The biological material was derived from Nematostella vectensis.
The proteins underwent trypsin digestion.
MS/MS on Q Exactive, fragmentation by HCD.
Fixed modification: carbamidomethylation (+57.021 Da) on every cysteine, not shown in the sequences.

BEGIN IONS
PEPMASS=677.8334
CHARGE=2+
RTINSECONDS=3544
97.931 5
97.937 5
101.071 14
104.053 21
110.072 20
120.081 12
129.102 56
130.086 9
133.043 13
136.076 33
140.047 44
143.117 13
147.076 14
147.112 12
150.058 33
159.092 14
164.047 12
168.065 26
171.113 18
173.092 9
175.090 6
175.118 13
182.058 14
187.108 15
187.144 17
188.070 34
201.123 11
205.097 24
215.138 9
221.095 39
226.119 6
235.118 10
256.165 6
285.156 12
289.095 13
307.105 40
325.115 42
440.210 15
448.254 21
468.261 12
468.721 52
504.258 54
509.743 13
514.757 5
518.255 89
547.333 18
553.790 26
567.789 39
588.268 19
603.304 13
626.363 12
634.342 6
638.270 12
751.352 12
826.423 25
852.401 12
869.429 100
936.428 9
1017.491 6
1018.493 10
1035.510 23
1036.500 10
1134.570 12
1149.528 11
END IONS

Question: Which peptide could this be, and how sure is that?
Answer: KDCPHIQGVVAM (confidence 0.99)

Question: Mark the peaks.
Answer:
101.071  imm(Q)
104.053  imm(M)
110.072  imm(H)
133.043  imm(C(cam))
150.058  y1
221.095  y2
226.119  b2-H2O
256.165  internal-GVV
285.156  internal-QGV
440.210  b7^2
468.721  b8^2
509.743  b9-NH3^2
518.255  b9^2
567.789  b10^2
603.304  b11^2
638.270  b5
751.352  b6
936.428  b8
1017.491  b9-H2O
1035.510  b9
1134.570  b10

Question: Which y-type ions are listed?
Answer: y1 and y2.

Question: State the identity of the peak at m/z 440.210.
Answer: m/z 440.210, ion b7^2, the first 7 residues (KDCPHIQ), charge 2+.